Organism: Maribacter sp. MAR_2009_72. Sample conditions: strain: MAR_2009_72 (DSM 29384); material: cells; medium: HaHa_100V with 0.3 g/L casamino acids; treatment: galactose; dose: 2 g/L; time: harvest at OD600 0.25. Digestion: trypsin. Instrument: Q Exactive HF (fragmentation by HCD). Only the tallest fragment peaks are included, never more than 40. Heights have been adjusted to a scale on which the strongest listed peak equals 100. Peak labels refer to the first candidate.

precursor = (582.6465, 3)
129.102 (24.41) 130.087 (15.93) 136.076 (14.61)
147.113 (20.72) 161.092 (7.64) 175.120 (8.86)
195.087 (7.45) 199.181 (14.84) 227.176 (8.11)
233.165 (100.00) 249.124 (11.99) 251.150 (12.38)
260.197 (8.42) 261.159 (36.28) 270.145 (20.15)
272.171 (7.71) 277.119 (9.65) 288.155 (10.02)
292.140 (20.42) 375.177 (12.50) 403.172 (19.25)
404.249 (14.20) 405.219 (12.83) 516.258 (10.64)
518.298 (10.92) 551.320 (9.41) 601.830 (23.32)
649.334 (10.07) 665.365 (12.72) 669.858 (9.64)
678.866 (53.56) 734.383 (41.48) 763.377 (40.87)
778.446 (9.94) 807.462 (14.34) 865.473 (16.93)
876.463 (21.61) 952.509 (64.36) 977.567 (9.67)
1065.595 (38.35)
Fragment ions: y1-H2O at 129.102 | y1-NH3 at 130.087 | y1 at 147.113 | internal-GH at 195.087 | a2 at 233.165 | internal-FE-CO at 249.124 | internal-HL at 251.150 | y2 at 260.197 | b2 at 261.159 | internal-LSS-H2O at 270.145 | internal-FE at 277.119 | internal-LSS at 288.155 | internal-PGH at 292.140 | y4 at 404.249 | y5 at 551.320 | y11++ at 601.830 | y6 at 665.365 | y13-H2O++ at 669.858 | y13++ at 678.866 | y14-H2O++ at 734.383 | y7 at 778.446 | y8 at 865.473 | y9 at 952.509 | y10 at 1065.595
Rank 1: LFEPGHLSSLNFGSLK (very high, 99%)
Modifications: none | Formula: C81H124N20O23 | Precursor mass error: +1.6 ppm | Share of listed intensity explained: 72% | Cleavages seen: 12 of 15 | Neutral mass: 1744.918 Da | Order taken from the database: L1-F2, P4-G5, G13-S14